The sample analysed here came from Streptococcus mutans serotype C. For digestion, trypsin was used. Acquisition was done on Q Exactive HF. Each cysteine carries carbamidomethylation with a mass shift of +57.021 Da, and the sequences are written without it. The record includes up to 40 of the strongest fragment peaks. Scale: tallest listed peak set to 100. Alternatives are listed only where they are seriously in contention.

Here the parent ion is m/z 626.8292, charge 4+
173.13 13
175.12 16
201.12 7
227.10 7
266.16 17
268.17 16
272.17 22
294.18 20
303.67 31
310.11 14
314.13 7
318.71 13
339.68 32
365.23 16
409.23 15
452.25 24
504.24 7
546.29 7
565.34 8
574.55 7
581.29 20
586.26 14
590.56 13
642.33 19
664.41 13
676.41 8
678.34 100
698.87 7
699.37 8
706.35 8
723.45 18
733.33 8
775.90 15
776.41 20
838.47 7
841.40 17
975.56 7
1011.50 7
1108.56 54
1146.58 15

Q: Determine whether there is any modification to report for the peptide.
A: The answer is no.

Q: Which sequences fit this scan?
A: HKVTVVFYGDHLPGLYPESAFK (prob. 99%)

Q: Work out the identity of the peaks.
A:
int. VT-CO	173.13
int. VT	201.12
int. PE	227.10
b2	266.16
int. LPG	268.17
y2	294.18
int. GDH	310.11
int. PES	314.13
y6^2	339.68
b3	365.23
y4	452.25
b5	565.34
y5	581.29
b11^2	642.33
b6	664.41
y6	678.34
b12^2	698.87
b12^2 13C	699.37
b14^2	775.90
b14^2 13C	776.41
y7	841.40
y9	1011.50
y10	1108.56
b10	1146.58